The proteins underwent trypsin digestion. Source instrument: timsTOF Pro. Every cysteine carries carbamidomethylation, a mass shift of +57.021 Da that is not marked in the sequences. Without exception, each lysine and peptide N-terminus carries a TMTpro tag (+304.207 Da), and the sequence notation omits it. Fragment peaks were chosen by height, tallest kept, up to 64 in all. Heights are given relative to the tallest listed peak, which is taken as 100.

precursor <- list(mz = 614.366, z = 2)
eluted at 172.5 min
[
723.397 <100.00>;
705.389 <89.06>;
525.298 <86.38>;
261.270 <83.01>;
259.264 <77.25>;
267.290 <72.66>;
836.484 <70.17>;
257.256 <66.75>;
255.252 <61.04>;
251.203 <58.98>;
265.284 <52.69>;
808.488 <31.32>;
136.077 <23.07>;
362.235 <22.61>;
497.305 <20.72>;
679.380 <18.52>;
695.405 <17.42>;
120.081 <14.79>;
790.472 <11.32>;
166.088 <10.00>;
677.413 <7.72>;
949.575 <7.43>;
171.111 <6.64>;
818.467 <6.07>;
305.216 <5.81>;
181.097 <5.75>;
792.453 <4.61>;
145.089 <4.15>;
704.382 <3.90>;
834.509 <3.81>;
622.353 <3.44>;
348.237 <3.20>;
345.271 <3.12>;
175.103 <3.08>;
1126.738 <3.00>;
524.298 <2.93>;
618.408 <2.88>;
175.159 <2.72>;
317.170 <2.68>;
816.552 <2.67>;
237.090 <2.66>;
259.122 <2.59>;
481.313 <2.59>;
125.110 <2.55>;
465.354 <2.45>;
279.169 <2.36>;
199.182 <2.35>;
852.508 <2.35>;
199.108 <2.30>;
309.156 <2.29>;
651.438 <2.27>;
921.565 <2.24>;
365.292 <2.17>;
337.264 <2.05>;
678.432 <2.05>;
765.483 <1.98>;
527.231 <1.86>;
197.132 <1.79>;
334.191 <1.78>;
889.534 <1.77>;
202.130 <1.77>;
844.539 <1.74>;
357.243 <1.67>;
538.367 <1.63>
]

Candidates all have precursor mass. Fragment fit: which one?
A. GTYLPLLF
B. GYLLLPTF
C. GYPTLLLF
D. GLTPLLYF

Option C: GYPTLLLF.

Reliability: 99%
Peak annotations: 723.397 [b4+] | 705.389 [b4-H2O+] | 525.298 [b2+] | 836.484 [b5+] | 808.488 [a5+] | 136.077 [Imm-Y] | 362.235 [b1+] | 497.305 [a2+] | 695.405 [a4+] | 120.081 [Imm-F] | 166.088 [y1+] | 949.575 [b6+] | 171.111 [internal PT-CO] | 818.467 [b5-H2O+] | 305.216 [intact tag] | 181.097 [internal PT-H2O] | 622.353 [b3+] | 279.169 [y2+] | 199.108 [internal PT]